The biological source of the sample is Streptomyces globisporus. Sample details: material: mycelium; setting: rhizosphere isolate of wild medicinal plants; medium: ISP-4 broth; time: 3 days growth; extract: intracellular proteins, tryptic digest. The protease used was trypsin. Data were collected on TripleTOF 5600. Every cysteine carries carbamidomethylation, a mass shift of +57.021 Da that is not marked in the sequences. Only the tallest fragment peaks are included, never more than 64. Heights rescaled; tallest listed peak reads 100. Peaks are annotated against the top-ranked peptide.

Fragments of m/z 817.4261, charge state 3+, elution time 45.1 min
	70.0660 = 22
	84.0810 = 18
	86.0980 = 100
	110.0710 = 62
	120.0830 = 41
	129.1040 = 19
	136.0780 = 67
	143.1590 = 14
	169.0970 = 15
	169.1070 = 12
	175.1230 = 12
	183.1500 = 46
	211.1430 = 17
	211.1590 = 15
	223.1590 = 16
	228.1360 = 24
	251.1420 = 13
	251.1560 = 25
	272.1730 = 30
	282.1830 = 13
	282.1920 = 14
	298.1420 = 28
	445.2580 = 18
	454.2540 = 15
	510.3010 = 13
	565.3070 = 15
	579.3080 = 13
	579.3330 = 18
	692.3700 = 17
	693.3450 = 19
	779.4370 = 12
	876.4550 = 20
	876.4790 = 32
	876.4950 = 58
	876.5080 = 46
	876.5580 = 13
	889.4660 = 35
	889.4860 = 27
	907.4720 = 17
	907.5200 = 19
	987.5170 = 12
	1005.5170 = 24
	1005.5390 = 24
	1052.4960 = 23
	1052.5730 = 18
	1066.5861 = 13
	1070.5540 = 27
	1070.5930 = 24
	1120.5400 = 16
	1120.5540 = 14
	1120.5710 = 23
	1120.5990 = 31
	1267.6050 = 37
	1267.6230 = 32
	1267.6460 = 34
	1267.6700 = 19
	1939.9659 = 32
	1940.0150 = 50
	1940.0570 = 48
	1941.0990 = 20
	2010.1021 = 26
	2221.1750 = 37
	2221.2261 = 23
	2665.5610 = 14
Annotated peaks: 70.0660 -> P immonium | 86.0980 -> L/I immonium | 110.0710 -> H immonium | 120.0830 -> F immonium | 136.0780 -> Y immonium | 223.1590 -> a2 | 272.1730 -> y2 | 454.2540 -> b10++ | 565.3070 -> b6 | 579.3330 -> y5 | 779.4370 -> y7 | 876.5080 -> y8 | 889.4860 -> b10-H2O | 1005.5390 -> y9 | 1052.5730 -> b11-H2O | 1070.5540 -> b11 | 1120.5710 -> y10 | 1267.6460 -> y11
Suggested sequence: HLGSGLAGLTYIFDEPSIGLHPR
Probability: 0.90
Error: -7.7 ppm; Matched intensity: 36%; Bond coverage: 10 of 22; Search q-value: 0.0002; Source protein: UvrABC system protein A (Q8GMI3)